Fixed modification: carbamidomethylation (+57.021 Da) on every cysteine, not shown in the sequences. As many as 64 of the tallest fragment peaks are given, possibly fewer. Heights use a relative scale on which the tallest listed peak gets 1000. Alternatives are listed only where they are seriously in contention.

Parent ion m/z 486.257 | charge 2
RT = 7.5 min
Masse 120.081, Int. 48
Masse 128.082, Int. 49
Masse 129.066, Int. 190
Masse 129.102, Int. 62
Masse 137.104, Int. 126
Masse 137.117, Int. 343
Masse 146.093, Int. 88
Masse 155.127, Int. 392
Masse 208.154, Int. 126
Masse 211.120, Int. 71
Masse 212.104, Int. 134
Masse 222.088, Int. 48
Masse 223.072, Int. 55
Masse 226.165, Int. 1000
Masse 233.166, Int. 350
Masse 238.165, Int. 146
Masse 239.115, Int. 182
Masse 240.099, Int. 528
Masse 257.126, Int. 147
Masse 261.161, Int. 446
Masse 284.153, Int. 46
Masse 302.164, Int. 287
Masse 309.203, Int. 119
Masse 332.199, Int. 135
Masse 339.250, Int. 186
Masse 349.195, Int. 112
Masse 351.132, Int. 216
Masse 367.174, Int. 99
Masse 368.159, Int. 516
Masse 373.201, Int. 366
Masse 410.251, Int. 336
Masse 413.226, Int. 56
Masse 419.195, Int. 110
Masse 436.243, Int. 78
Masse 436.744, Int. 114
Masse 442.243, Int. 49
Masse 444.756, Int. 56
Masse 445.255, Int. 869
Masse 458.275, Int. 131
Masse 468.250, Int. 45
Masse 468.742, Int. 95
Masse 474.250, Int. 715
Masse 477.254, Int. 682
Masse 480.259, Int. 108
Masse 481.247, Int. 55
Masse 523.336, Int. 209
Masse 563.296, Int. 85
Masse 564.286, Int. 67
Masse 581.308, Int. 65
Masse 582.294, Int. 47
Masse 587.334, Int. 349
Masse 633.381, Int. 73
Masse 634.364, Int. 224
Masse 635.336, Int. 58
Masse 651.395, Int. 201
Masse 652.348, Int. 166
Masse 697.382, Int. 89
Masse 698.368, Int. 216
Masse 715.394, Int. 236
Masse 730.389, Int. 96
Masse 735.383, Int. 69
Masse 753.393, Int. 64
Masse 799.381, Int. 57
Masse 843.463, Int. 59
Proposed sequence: QQQLTAM(ox)K(+8) (secure)
Modified residues: oxidation on M7 and a heavy SILAC label on K8; Calculated monoisotopic mass: 970.4997 Da; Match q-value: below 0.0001; Measured neutral mass: 970.499 Da; Stretches of unproven order: none
Ion assignments: y1 (155.127); y2 (302.164); y3 (373.201); y4 (474.250); y5 (587.334); y6 (715.394); b2 (257.126); y1-H2O (137.117); y2-CH4SO (238.165); y2-H2O (284.153); y3-CH4SO (309.203); y4-CH4SO (410.251); y5-CH4SO (523.336); y6-CH4SO (651.395); y6-H2O (697.382); y6-NH3 (698.368); y6-H2O++ (349.195); y7-H2O++ (413.226); b2-H2O (239.115); b2-NH3 (240.099); b3-H2O (367.174); b3-NH3 (368.159); b4-H2O (480.259); b4-NH3 (481.247); b5-H2O (581.308); b5-NH3 (582.294); b6-H2O (652.348); b7-CH4SO (753.393); b7-H2O (799.381); p-H2O++ (477.254)

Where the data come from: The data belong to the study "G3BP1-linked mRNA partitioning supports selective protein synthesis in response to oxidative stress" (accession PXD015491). The sample under study is from Homo sapiens. The sample: strain: PC-3; material: cells; extract: streptavidin pull-down of APEX-biotinylated proteins; silac mix: light empty-vector APEX control and heavy APEX-G3BP1. The enzyme used for digestion was trypsin. The fragmentation method was HCD, and the measurements were made on Orbitrap Fusion Lumos.